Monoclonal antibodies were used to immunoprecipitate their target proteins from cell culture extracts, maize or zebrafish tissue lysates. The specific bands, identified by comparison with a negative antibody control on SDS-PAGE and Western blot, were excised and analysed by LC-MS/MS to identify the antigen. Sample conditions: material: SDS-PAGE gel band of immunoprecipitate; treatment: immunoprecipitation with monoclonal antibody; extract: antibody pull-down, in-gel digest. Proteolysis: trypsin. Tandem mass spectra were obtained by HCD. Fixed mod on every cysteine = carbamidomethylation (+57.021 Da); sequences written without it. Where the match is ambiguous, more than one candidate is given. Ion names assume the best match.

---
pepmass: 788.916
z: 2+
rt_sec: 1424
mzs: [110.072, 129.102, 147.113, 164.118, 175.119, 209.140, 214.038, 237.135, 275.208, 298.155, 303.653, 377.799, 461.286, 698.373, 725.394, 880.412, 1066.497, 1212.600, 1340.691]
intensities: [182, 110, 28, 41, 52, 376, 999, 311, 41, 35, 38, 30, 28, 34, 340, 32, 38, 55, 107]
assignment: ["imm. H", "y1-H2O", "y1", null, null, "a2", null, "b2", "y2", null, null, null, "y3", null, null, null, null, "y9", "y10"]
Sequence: HVKDEQIEHWKK
Match probability: 0.90
Also possible: nothing close
Formula: C71H109N21O20
Monoisotopic mass: 1575.8158 Da
Matched intensity: 43%
Bonds covered: 5 of 11
Order not shown by the fragments: H1-V2, D4-H9